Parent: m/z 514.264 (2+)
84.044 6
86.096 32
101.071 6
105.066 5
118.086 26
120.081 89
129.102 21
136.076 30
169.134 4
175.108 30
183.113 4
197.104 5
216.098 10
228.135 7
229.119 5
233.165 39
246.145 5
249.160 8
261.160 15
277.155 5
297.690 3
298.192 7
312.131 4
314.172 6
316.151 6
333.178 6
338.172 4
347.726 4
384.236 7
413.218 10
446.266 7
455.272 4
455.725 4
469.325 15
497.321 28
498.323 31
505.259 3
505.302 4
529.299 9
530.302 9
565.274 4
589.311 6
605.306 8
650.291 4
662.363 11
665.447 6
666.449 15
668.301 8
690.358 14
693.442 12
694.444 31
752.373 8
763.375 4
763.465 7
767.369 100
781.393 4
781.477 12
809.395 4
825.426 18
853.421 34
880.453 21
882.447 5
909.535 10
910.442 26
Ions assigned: 118.086 [y1], 175.108 [y2], 338.172 [y3], 767.369 [y7], 880.453 [y8], 261.160 [b2], 589.311 [b5], 690.358 [b6], 853.421 [b7], 910.442 [b8], 455.725 [b8^2+], 233.165 [a2], 662.363 [a6], 825.426 [a7], 882.447 [a8], 505.259 [precursor-18^2+], 86.096 [imm L/I], 120.081 [imm F], 136.076 [imm Y]
Peptide call: FLGRDTYGV
Certainty: secure
Modified residues: none
Molecular formula: C47H70N12O14
Theoretical neutral mass: 1026.5134 Da
Cleavages seen: 6 of 8
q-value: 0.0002
Protein: Asparagine synthetase [glutamine-hydrolyzing] (ASNS, P08243)
Neutral mass: 1026.513 Da
Order not shown by the fragments: G3-D5
Probable co-eluting peptide: RLNIPVSQV (2+, m/z 513.31): 246.145 [y2], 333.178 [y3], 384.236 [b3], 497.321 [b4], 529.299 [y5], 693.442 [b6]

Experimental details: The sample is from Homo sapiens. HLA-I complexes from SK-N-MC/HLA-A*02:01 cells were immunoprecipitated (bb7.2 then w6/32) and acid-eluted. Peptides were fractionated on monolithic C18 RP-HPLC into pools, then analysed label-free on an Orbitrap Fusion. The sample: run type: fraction series; strain: SK-N-MC expressing HLA-A*02:01; material: cells; health: Ewing sarcoma; treatment: interferon gamma; dose: 100 IU/mL; time: 24 h; extract: HLA class I peptides (bb7.2 immunoprecipitation); fraction: 9. Note that the peptides were measured with no protease digestion. How were the spectra acquired? On Orbitrap Fusion, using HCD.